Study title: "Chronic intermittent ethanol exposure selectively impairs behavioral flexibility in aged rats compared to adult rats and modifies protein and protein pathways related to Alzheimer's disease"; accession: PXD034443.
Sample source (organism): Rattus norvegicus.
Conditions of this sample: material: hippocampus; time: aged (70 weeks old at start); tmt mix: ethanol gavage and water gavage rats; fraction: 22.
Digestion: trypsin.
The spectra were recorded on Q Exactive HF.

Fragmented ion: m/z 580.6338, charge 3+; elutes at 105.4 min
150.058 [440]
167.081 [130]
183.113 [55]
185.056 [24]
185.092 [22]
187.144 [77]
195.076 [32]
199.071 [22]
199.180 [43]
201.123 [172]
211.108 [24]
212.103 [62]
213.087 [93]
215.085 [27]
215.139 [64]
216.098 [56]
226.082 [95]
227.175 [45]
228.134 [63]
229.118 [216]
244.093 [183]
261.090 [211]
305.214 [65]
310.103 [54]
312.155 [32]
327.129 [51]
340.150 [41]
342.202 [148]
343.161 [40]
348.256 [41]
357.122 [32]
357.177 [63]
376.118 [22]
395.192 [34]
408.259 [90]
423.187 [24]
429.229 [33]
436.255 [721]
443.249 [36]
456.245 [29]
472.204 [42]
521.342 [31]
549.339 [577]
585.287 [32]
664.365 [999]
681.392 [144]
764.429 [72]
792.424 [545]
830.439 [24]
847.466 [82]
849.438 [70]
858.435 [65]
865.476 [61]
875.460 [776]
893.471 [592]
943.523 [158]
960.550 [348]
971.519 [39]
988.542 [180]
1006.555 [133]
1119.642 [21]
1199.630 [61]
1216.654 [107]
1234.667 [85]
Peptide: [TMTpro]-MLDQTLLDLNEM
P(correct): 99%
Not ruled out: n/a
Modifications: a TMTpro tag on the N-terminus; Calculated monoisotopic mass: 1738.8806 Da; Cleavages seen: 9 of 11; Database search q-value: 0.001; Protein: Tropomyosin alpha-3 chain (Tpm3, Q63610); Position in protein: 237-248; Taxon: Rattus norvegicus; Precursor neutral mass: 1738.880 Da; Order not fixed by the main ion series: L9-E11
Assignments: 150.06 = y1 | 187.14 = internal TL-CO | 199.18 = internal LL-CO | 201.12 = internal LD-CO | 215.14 = internal TL | 216.10 = internal DQ-CO | 227.18 = internal LL | 228.13 = internal LN | 229.12 = internal LD | 244.09 = internal DQ | 261.09 = y2-H2O | 305.21 = intact tag | 342.20 = internal LLD | 343.16 = internal DLN | 357.18 = internal LDQ | 376.12 = y3-NH3 | 408.26 = a1 | 436.26 = b1 | 443.25 = internal TLLD | 456.25 = internal LDLN | 472.20 = internal DLNE | 521.34 = a2 | 549.34 = b2 | 664.37 = b3 | 764.43 = a4 | 792.42 = b4 | 865.48 = a5 | 875.46 = b5-H2O | 893.47 = b5 | 988.54 = b6-H2O | 1006.56 = b6 | 1119.64 = b7 | 1216.65 = b8-H2O | 1234.67 = b8